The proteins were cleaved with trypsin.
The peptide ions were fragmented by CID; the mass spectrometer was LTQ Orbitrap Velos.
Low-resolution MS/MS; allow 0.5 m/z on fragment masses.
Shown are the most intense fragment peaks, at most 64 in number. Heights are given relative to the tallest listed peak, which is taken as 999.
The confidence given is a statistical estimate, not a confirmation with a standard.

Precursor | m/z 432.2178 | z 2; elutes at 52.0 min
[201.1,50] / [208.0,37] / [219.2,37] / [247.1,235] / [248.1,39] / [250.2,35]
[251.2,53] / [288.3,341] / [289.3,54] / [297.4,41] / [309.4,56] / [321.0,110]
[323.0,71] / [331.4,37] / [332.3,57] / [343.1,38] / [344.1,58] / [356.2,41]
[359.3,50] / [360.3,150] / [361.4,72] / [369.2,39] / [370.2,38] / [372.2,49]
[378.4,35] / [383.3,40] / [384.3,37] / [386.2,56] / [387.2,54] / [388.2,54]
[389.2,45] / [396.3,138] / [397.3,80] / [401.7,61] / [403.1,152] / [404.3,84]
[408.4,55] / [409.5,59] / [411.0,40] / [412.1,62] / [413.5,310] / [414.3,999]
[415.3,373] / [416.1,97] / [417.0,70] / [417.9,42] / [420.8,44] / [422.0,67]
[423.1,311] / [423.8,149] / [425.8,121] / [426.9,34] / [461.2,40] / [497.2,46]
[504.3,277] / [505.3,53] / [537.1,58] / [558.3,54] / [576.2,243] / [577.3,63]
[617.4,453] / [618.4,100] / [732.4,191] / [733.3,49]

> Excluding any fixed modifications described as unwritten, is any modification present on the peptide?
Negative.

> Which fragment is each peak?
- 219.2: a2
- 247.1: b2
- 288.3: y2
- 360.3: b3
- 386.2: y3-NH3
- 403.1: y3
- 423.1: parent-H2O^2+
- 461.2: b4
- 504.3: y4
- 505.3: y4 13C
- 558.3: b5-H2O
- 576.2: b5
- 577.3: b5 13C
- 617.4: y5
- 618.4: y5 13C
- 732.4: y6
- 733.3: y6 13C

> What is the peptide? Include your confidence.
MDITDIR
Conf.: 98%